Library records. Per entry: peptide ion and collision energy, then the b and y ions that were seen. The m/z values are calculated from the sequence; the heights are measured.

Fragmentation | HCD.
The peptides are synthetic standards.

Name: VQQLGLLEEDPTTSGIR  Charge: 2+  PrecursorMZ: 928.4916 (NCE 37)
175.119 ... 8% y1
228.134 ... 28% b2
345.224 ... 3% y3
356.193 ... 17% b3
432.257 ... 4% y4
469.277 ... 2% b4
526.298 ... 2% b5
533.304 ... 2% y5
731.405 ... 100% y7
846.432 ... 6% y8
975.474 ... 7% y9
1104.517 ... 11% y10
1217.601 ... 11% y11
1330.685 ... 3% y12
1387.706 ... 11% y13
1500.790 ... 4% y14
1628.849 ... 1% y15

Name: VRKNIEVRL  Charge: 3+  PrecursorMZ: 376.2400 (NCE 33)
132.102 ... 2% y1
249.661 ... 16% b4++
256.177 ... 16% b2
288.203 ... 8% y2
306.203 ... 2% b5++
384.272 ... 25% b3
387.271 ... 78% y3
436.272 ... 1% y7++
498.315 ... 70% b4
514.322 ... 11% y8++
516.314 ... 100% y4
611.399 ... 2% b5
629.398 ... 29% y5
740.441 ... 2% b6
743.441 ... 4% y6

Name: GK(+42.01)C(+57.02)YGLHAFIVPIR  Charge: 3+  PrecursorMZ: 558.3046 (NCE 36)
175.119 ... 21% y1
228.134 ... 45% b2
385.256 ... 45% y3
388.165 ... 9% b3
476.790 ... 32% y8++
484.324 ... 28% y4
533.332 ... 2% y9++
561.843 ... 10% y10++
597.408 ... 34% y5
643.374 ... 16% y11++
723.390 ... 33% y12++
744.477 ... 77% y6
815.514 ... 100% y7
952.573 ... 51% y8
1065.657 ... 6% y9
1076.498 ... 2% b9
1122.678 ... 18% y10

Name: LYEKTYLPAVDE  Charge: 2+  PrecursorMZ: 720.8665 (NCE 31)
148.060 ... 28% y1
263.087 ... 100% y2
277.155 ... 20% b2
362.156 ... 16% y3
406.197 ... 9% b3
433.193 ... 2% y4
504.774 ... 15% b8++
530.246 ... 78% y5
534.292 ... 8% b4
540.292 ... 6% b9++
635.340 ... 18% b5
643.330 ... 9% y6
798.403 ... 19% b6
911.487 ... 60% b7
1035.536 ... 4% y9
1079.577 ... 35% b9
1164.578 ... 6% y10
1178.646 ... 10% b10

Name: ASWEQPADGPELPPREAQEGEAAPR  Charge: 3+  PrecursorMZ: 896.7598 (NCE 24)
345.156 ... 3% b3
474.198 ... 11% b4
602.257 ... 13% b5
704.352 ... 25% y13++
760.894 ... 3% y14++
873.942 ... 6% y16++
902.453 ... 25% y17++
959.966 ... 6% y18++
995.485 ... 3% y19++
1044.011 ... 100% y20++
1108.041 ... 10% y21++
1168.491 ... 1% b11
1172.562 ... 7% y22++
1173.535 ... 7% b22++
1265.601 ... 1% y23++
1281.575 ... 2% b12

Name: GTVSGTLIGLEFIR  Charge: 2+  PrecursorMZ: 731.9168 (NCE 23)
159.076 ... 3% b2
175.119 ... 8% y1
258.145 ... 2% b3
288.203 ... 4% y2
345.177 ... 12% b4
402.198 ... 2% b5
435.271 ... 10% y3
503.246 ... 4% b6
564.314 ... 16% y4
603.348 ... 5% y11++
616.330 ... 12% b7
652.882 ... 8% y12++
677.398 ... 13% y5
729.414 ... 12% b8
734.420 ... 100% y6
786.436 ... 3% b9
847.504 ... 63% y7
899.520 ... 3% b10
960.588 ... 24% y8
1028.562 ... 2% b11
1061.635 ... 14% y9
1118.657 ... 25% y10
1205.689 ... 31% y11
1288.715 ... 2% b13
1304.757 ... 2% y12

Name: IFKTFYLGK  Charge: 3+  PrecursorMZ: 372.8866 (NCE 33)
147.113 ... 55% y1
204.134 ... 100% y2
261.160 ... 3% b2
314.179 ... 3% y5++
317.218 ... 74% y3
428.750 ... 10% y7++
480.282 ... 40% y4
502.284 ... 3% y8++
627.350 ... 26% y5
728.398 ... 74% y6
856.493 ... 13% y7

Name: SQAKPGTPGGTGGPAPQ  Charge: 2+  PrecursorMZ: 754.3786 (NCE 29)
147.076 ... 4% y1
216.098 ... 4% b2
244.129 ... 100% y2
287.135 ... 7% b3
315.166 ... 1% y3
412.219 ... 6% y4
415.230 ... 2% b4
469.241 ... 1% y5
632.818 ... 2% b15++
670.352 ... 12% b7
684.331 ... 1% y8
838.405 ... 16% y10
982.495 ... 2% b11
1039.517 ... 2% b12
1093.527 ... 13% y13
1096.538 ... 6% b13
1221.622 ... 3% y14
1264.628 ... 71% b15
1292.659 ... 1% y15

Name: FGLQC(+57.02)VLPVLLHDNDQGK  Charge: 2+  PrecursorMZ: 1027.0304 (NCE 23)
204.134 ... 2% y2
318.181 ... 2% b3
332.193 ... 19% y3
446.240 ... 12% b4
447.220 ... 3% y4
561.263 ... 13% y5
606.270 ... 9% b5
676.290 ... 10% y6
705.339 ... 26% b6
804.414 ... 3% y14++
813.349 ... 29% y7
818.423 ... 65% b7
868.443 ... 12% y15++
924.985 ... 8% y16++
925.467 ... 12% b16++
926.433 ... 18% y8
953.496 ... 2% y17++
953.978 ... 7% b17++
1014.544 ... 11% b9
1039.517 ... 19% y9
1127.628 ... 8% b10
1138.585 ... 3% y10
1235.638 ... 100% y11
1240.712 ... 8% b11
1348.722 ... 27% y12
1447.790 ... 9% y13
1492.798 ... 6% b13
1607.821 ... 7% y14
1721.868 ... 2% b15

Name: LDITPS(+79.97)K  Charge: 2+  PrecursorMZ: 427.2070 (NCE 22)
147.113 ... 14% y1
229.118 ... 100% b2
313.151 ... 4% y5++
314.111 ... 2% y2
342.202 ... 11% b3
411.164 ... 16% y3
443.250 ... 12% b4
512.212 ... 26% y4
625.296 ... 49% y5
740.323 ... 36% y6

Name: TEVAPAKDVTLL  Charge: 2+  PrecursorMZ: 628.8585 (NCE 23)
132.102 ... 10% y1
231.098 ... 58% b2
245.186 ... 25% y2
330.166 ... 64% b3
401.203 ... 48% b4
428.761 ... 12% y8++
506.769 ... 27% b10++
563.311 ... 15% b11++
856.514 ... 100% y8
911.483 ... 11% b9
927.551 ... 50% y9
1012.531 ... 60% b10
1026.619 ... 34% y10
1125.615 ... 16% b11